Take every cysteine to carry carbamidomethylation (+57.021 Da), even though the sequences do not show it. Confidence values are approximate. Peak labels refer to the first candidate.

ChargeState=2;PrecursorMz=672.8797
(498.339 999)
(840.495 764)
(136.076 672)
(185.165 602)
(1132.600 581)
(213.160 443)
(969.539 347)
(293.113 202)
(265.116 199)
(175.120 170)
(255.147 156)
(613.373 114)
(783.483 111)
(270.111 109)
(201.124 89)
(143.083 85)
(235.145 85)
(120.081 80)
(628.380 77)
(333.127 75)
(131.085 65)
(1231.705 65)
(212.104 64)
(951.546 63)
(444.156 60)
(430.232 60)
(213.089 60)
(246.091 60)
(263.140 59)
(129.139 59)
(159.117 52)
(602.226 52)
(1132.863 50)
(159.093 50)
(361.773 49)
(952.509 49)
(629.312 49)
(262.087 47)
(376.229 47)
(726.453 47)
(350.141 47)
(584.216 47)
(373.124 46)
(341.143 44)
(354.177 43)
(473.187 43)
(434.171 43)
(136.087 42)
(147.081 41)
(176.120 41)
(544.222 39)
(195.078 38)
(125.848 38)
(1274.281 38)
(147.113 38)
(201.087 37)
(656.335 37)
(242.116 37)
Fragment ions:
175.120	y1 +R
498.339	y4 +PIL
613.373	y5 +D
726.453	y6 +I
783.483	y7 +G
840.495	y8 +G
969.539	y9 +E
1132.600	y10 +Y
213.160	b2 +IV
376.229	b3 +Y
952.509	y9-NH3
185.165	a2
213.089	internal DP
235.145	internal VY-CO
263.140	internal VY
293.113	internal YE
136.076	imm Y
Best candidate: IVYEGGIDPILR
Probability: 99%
Modified residues: none
Formula: C62H101N15O18
Calculated monoisotopic mass: 1343.7449 Da
Share of listed intensity explained: 69%
Cleavages seen: 8 of 11
Species: Homo sapiens
Order taken from the database: I1-V2, P9-L11

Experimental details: Sample from Homo sapiens. Sample details: material: laser-microdissected kidney biopsy tissue (FFPE); clinical group: idiopathic nephrotic syndrome. Enzyme used for proteolysis: trypsin. Recorded with HCD fragmentation (instrument: Orbitrap Exploris 480).